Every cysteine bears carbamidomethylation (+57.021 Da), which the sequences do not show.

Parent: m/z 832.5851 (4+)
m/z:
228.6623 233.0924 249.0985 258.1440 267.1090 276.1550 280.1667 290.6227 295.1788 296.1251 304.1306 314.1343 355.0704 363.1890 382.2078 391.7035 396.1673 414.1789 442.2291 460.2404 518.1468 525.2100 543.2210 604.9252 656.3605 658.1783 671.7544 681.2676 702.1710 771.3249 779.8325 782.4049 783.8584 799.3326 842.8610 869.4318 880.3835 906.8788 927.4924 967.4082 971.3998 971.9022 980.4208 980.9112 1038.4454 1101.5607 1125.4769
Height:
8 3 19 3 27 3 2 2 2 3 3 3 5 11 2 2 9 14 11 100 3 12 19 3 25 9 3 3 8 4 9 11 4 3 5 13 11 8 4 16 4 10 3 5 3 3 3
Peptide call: EHFEPEDDHS(ph)HVVGSQEYSASGS(ph)PVPSEK [weak, 60%] or EHFEPEDDHSHVVGS(ph)QEYSASGS(ph)PVPSEK [very weak, 35%]
These differ only in where the modification sits.
From protein: AO13 ankyrin (unc-44, Q17343) | Protein's organism: Caenorhabditis elegans | Precursor neutral mass: 3326.311 Da
Annotation for the first candidate: b2-H2O at 249.0985; y2-H2O at 258.1440; b2 at 267.1090; y2 at 276.1550; int PSE-H2O at 296.1251; int PSE at 314.1343; y3 at 363.1890; y8-H3PO4++ at 391.7035; b3-H2O at 396.1673; b3 at 414.1789; y4-H2O at 442.2291; y4 at 460.2404; b4-H2O at 525.2100; b4 at 543.2210; y6 at 656.3605; b11-H3PO4++ at 671.7544; y8-H3PO4 at 782.4049; b14-H3PO4++ at 799.3326; b15-H3PO4++ at 842.8610; y9-H3PO4 at 869.4318; y8 at 880.3835; b16-H3PO4++ at 906.8788; y9 at 967.4082; b17-H3PO4++ at 971.3998; b17-H3PO4++ isotope at 971.9022; y10 at 1038.4454; y11 at 1125.4769

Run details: Derived from Caenorhabditis elegans. Sample details: material: whole animals, neuronal proteins labelled by TurboID; genotype: pan-neuronal pkc-1(A160E) gain of function; pan-neuronal TurboID; time: young adult; extract: streptavidin-enriched proteins, phosphopeptides. The proteins underwent trypsin digestion. MS2 spectra: HCD, acquired on Q Exactive HF.